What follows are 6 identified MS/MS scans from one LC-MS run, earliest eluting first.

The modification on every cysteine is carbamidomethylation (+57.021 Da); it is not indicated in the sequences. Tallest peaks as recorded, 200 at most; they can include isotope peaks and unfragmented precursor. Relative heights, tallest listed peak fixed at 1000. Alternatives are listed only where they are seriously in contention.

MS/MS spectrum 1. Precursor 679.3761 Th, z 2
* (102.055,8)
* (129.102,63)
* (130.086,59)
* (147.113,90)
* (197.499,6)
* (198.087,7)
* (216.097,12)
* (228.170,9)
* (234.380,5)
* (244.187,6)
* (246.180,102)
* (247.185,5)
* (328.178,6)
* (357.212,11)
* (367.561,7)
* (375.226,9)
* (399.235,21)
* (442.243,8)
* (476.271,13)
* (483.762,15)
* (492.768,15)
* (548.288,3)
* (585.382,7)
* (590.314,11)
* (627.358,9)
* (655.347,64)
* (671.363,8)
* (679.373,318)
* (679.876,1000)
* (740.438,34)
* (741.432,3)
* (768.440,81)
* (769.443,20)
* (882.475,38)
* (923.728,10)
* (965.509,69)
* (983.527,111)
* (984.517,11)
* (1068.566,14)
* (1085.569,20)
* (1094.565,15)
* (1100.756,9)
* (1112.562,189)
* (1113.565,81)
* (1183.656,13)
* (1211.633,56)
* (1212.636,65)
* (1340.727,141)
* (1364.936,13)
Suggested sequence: RIEQQINTEVK
Conf.: 0.99
Other candidates: none
Backbone bonds with an ion: 7 of 10
Neutral mass: 1356.738 Da
Interpreted peaks:
  102.06 imm E
  129.10 y1-H2O
  130.09 y1-NH3
  147.11 y1
  198.09 internal-NT-H2O
  216.10 internal-NT
  228.17 y2-H2O
  246.18 y2
  247.19 y2 isotope
  328.18 b5++
  357.21 y3-H2O
  375.23 y3
  399.24 b3
  476.27 y4
  483.76 b8-NH3++
  590.31 y5
  627.36 a5
  655.35 b5
  679.37 precursor++
  740.44 a6
  768.44 b6
  769.44 b6 isotope
  882.48 b7
  965.51 b8-H2O
  983.53 b8
  1094.57 b9-H2O
  1112.56 b9
  1113.57 b9 isotope
  1211.63 b10
  1212.64 b10 isotope

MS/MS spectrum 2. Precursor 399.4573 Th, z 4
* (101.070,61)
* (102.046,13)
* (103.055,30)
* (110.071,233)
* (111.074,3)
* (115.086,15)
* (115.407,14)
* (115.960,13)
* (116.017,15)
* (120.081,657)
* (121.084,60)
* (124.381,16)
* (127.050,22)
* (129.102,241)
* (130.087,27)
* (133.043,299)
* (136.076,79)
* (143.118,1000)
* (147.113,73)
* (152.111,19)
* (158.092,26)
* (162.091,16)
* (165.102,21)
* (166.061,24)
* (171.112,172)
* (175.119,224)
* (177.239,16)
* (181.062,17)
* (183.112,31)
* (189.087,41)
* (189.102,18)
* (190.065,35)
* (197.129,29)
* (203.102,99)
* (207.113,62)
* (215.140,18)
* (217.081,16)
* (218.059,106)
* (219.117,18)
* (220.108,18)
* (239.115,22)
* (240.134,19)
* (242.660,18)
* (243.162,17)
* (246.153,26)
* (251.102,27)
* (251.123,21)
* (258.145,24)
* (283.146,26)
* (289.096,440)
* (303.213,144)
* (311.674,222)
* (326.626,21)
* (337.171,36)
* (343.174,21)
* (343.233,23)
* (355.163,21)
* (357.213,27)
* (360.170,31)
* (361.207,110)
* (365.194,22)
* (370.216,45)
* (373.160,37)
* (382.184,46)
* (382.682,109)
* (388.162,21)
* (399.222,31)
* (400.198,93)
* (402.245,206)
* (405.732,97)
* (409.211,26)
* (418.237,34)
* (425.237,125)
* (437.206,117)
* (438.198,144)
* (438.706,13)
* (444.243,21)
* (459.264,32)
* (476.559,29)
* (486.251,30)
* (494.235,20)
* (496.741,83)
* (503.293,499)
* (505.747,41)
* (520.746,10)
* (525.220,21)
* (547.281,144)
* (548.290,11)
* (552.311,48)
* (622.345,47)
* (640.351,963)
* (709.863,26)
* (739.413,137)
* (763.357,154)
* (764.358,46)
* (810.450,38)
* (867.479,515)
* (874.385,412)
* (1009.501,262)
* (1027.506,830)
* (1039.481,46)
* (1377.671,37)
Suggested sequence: VKELSFQSEEDRK
Conf.: 0.99
Other candidates: none
Backbone bonds with an ion: 6 of 12
Neutral mass: 1593.800 Da
Interpreted peaks:
  101.07 imm Q
  120.08 imm F
  121.08 imm F isotope
  129.10 y1-H2O
  130.09 y1-NH3
  147.11 y1
  152.11 y2++
  303.21 y2
  357.21 b3
  382.18 y6++
  418.24 y3
  437.21 y7-H2O++
  547.28 y4
  763.36 y6
  764.36 y6 isotope
  874.39 y7-NH3
Apparently also in the isolation window: GLCGAVHTGVAR, charge 3, m/z 399.88; its peaks: b2 171.11, y1 175.12, b4 388.16, y4 402.25, y5 503.29, y6 640.35, y9 867.48, y10 1027.51

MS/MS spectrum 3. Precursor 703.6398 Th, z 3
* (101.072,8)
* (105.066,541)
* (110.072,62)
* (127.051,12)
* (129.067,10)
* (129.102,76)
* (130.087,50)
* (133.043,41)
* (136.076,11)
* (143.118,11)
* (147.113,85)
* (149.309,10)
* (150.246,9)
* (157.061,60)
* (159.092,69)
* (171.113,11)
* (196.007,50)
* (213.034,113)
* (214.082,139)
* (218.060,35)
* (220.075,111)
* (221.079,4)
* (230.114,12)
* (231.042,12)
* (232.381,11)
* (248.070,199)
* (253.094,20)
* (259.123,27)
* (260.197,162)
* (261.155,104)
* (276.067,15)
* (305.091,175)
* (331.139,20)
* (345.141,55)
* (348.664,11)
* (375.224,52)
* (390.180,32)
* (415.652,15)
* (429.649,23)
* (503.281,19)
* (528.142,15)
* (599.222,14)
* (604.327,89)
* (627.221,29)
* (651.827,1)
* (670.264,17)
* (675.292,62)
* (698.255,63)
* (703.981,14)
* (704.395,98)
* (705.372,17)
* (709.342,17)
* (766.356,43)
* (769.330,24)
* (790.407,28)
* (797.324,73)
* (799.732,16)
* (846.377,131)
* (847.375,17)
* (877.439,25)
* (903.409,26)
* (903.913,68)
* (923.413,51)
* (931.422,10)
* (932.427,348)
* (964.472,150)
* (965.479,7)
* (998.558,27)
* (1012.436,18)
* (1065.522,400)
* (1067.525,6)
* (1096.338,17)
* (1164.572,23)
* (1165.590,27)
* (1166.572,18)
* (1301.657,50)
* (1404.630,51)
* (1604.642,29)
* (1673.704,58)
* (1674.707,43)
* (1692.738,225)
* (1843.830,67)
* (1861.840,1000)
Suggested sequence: SCGLCDDHVTSSWTQDLK
Conf.: 0.99
Other candidates: none
Backbone bonds with an ion: 14 of 17
From protein: Glycerol-3-phosphate dehydrogenase (Gpo3, Q8MR87)
Residues: 452-469
Neutral mass: 2107.898 Da
Interpreted peaks:
  101.07 imm Q
  110.07 imm H
  129.10 y1-H2O
  130.09 y1-NH3
  133.04 imm C(cam)
  143.12 internal-GL-CO
  147.11 y1
  159.09 imm W
  171.11 internal-GL
  218.06 internal-CG
  220.08 a2
  221.08 a2 isotope
  230.11 internal-TQ
  248.07 b2
  253.09 internal-DH
  260.20 y2
  276.07 internal-CD
  305.09 b3
  345.14 internal-TQD
  375.22 y3
  503.28 y4
  604.33 y5
  766.36 y13++
  790.41 y6
  846.38 y14++
  877.44 y7
  931.42 y16++
  964.47 y8
  965.48 y8 isotope
  1065.52 y9
  1301.66 y11
  1673.70 y14-H2O
  1674.71 y14-H2O isotope
  1843.83 y16-H2O
  1861.84 y16

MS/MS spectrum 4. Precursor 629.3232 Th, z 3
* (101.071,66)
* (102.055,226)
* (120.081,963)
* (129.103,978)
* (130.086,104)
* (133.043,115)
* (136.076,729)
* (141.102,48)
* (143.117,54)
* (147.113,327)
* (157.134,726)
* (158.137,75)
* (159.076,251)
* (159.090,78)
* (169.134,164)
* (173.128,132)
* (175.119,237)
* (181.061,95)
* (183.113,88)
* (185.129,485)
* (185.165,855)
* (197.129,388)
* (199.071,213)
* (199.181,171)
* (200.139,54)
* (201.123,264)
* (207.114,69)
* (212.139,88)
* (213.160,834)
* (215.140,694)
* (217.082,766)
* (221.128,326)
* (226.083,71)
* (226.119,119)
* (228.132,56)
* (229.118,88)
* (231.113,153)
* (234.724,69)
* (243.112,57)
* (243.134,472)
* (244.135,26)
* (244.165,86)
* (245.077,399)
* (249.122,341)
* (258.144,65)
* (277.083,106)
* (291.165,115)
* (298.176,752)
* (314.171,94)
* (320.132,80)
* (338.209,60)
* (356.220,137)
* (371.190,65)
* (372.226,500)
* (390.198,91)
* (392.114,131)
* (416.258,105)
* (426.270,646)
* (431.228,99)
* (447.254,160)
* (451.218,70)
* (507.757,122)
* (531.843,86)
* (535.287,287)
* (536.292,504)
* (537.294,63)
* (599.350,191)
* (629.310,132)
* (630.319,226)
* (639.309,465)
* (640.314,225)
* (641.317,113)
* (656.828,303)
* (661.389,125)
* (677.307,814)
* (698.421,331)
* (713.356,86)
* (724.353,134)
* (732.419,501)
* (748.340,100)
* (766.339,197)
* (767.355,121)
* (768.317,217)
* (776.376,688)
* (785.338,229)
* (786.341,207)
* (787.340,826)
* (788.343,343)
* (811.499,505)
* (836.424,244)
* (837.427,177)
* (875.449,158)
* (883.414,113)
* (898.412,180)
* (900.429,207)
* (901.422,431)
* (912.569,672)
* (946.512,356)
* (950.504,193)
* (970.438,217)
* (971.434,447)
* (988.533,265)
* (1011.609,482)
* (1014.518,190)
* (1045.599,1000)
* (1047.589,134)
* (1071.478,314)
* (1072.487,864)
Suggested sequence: NQEADNLIIVVGTENEK
Conf.: 0.90
Other candidates: none
Backbone bonds with an ion: 8 of 16
From protein: Male fertility factor kl5 (kl-5, Q5LJN5)
Residues: 3173-3189
Neutral mass: 1884.948 Da
Interpreted peaks:
  101.07 imm Q
  102.06 imm E
  129.10 y1-H2O
  130.09 y1-NH3
  147.11 y1
  226.08 b2-NH3
  243.11 b2
  258.14 y2-H2O
  390.20 y3
  599.35 y11-NH3++
  677.31 y6
  768.32 b7-NH3
  776.38 y7
  785.34 b7
  786.34 b7 isotope
  875.45 y8
  898.41 b8
  988.53 y9

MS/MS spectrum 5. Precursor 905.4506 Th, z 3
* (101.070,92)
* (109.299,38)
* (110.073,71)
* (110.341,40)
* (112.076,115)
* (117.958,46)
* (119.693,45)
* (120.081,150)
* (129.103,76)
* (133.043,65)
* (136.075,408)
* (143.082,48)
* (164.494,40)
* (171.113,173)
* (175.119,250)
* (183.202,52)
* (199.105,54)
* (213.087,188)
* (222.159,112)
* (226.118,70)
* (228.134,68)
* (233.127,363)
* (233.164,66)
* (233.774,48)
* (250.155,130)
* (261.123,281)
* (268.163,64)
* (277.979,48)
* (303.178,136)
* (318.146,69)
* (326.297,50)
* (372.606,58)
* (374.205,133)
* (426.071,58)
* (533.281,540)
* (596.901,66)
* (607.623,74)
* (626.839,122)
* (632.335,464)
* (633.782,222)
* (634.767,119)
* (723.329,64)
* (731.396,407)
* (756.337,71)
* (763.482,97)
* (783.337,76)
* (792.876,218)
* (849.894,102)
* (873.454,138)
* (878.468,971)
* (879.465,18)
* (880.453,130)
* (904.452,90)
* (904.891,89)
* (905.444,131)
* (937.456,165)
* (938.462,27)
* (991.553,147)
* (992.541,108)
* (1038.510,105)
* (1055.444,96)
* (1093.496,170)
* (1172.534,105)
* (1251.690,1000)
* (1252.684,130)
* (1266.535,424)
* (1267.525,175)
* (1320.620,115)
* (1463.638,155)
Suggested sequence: (+42.01)-PKPVANQEDEDPTPYLFVSLEQR
Conf.: 0.90
Other candidates: none
Backbone bonds with an ion: 8 of 22
Neutral mass: 2713.330 Da
Interpreted peaks:
  101.07 imm Q
  112.08 a1
  120.08 imm F
  136.08 imm Y
  171.11 internal-VA
  175.12 y1
  213.09 internal-DP
  233.13 internal-PY-CO
  250.16 b2-H2O
  261.12 internal-PY
  268.16 b2
  303.18 y2
  374.21 internal-PYL
  632.34 y5
  723.33 b13-H2O++
  731.40 y6
  878.47 y7
  879.47 y7 isotope
  905.44 precursor+++
  991.55 y8
  1251.69 y10
  1252.68 y10 isotope
  1463.64 b13

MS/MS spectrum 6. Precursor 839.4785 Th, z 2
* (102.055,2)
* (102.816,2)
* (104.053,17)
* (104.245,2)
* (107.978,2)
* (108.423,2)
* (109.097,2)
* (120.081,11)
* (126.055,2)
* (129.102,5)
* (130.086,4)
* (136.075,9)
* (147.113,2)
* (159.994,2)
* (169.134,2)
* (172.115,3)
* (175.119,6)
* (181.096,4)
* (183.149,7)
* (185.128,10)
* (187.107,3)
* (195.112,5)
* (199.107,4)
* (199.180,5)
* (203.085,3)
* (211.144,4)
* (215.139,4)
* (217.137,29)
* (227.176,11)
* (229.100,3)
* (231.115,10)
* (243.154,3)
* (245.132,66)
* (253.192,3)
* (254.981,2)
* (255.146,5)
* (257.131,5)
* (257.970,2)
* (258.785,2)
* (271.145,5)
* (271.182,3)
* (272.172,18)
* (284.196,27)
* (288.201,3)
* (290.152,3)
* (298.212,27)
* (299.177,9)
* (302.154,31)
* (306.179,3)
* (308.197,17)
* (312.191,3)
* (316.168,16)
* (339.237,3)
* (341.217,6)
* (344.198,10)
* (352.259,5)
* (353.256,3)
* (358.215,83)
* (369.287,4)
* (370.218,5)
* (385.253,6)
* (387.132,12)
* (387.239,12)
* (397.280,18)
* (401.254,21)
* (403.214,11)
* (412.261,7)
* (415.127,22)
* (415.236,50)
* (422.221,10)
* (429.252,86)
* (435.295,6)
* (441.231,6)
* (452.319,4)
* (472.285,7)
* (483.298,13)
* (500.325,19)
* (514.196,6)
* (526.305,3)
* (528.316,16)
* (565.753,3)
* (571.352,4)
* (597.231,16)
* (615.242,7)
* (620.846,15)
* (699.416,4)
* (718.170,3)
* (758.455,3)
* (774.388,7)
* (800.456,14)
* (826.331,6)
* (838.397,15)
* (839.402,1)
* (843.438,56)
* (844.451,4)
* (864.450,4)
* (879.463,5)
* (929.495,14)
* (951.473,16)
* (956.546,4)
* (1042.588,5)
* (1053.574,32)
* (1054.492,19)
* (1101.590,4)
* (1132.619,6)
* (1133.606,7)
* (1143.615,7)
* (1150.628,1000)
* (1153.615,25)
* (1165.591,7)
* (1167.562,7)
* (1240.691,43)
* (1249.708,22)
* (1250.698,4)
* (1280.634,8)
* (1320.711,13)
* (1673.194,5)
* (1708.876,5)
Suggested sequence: MLLAVPPIPITEMPR
Conf.: 0.99
Other candidates: none
Backbone bonds with an ion: 9 of 14
From protein: GH11706p (Dmel\CG14355, Q9VFM5)
Residues: 993-1007
Neutral mass: 1676.942 Da
Interpreted peaks:
  102.06 imm E
  104.05 imm M
  175.12 y1
  183.15 internal-PI-CO
  185.13 internal-LA
  195.11 internal-PP
  199.18 internal-LL-CO
  211.14 internal-PI
  215.14 internal-IT
  217.14 a2
  227.18 internal-LL
  229.10 internal-MP
  245.13 b2
  255.15 y2-NH3
  272.17 y2
  284.20 internal-LAV
  298.21 internal-LLA
  308.20 internal-PPI
  312.19 internal-PIT
  358.22 b3
  397.28 internal-LLAV
  401.25 a4
  403.21 y3
  422.22 y7++
  429.25 b4
  441.23 internal-PITE
  500.33 a5
  528.32 b5
  843.44 y7
  1053.57 y9
  1132.62 y10-H2O
  1133.61 y10-NH3
  1150.63 y10
  1249.71 y11

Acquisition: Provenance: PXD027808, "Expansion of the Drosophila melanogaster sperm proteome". Sample: Drosophila melanogaster. Conditions of this sample: strain: w1118; material: sperm from seminal vesicles; time: 7 days old; medium: cornmeal medium. Digested with trypsin. The instrument used was Q Exactive.